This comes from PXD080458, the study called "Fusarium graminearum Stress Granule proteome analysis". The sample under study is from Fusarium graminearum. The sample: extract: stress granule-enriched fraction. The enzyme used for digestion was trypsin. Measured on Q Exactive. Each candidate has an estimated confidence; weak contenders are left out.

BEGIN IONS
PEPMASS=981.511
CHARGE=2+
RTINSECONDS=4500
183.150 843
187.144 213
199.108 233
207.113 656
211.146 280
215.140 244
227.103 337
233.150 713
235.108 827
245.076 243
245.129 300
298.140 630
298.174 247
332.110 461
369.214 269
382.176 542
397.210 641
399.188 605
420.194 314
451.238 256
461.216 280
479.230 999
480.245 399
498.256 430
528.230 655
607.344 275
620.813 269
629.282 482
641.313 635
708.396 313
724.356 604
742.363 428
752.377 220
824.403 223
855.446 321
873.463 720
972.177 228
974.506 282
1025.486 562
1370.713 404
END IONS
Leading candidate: SFFPIPEAVTPVSDELTL - 90%
PTMs: none
Chemical formula: C92H140N18O29
Calculated monoisotopic mass: 1961.0034 Da
Intensity explained: 62%
Cleavages seen: 7 of 17
Source protein: Mitochondrial import inner membrane translocase subunit tim23 (FUG_LOCUS459907, A0A2H3HPN1)
Position in protein: 224-241
Taxon: Gibberella zeae
Precursor neutral mass: 1961.007 Da
Annotation: {"y2": 233.15, "y8": 873.46, "y9": 974.51, "y13": 1370.71, "b2": 235.11, "b3": 382.18, "b4": 479.23, "y2-H2O": 215.14, "y8-H2O": 855.45, "b4-H2O": 461.22, "a2": 207.11, "a4": 451.24, "internal-PEA": 298.14, "internal-SDE": 332.11, "internal-AVTP": 369.21, "internal-PEAV": 397.21, "internal-PVSD": 399.19, "internal-PEAVT": 498.26, "internal-PVSDE": 528.23, "internal-PIPEAV": 607.34, "internal-PVSDEL": 641.31}